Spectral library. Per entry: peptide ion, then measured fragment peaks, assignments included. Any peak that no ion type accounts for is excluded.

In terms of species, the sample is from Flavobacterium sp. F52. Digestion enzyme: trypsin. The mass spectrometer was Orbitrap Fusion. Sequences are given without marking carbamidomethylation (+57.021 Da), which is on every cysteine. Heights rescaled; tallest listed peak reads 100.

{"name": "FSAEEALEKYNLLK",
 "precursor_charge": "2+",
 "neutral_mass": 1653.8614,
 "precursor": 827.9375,
 "peak_mz": [711.385,710.888,907.523,818.930,754.905,754.402,635.265,675.865,675.365,650.381,1020.605,288.137,641.798,778.482,564.227,1091.652,435.185,610.846,306.143,698.341,748.353,607.272,546.321,1220.672,546.216,470.291,730.329,417.163,745.393,877.388,720.353],
 "RelativeIntensity": [100,80,61,52,48,47,41,41,39,38,37,37,35,33,31,30,28,25,25,20,17,17,15,15,14,13,13,12,9,8,8],
 "annotation": ["y12++ isotope","y12++","y7","precursor-H2O++","y13++ isotope","y13++","b6","y11++ isotope","y11++","y5","y8","b3-H2O","b11++","y6","b5","y9","b4","y10++","b3","b12++","b7","a6","y9++","y10","b5-H2O","y4-NH3","b7-H2O","internal-SAEE","y13-H2O++","b8","a7"]}
Conf.: 99%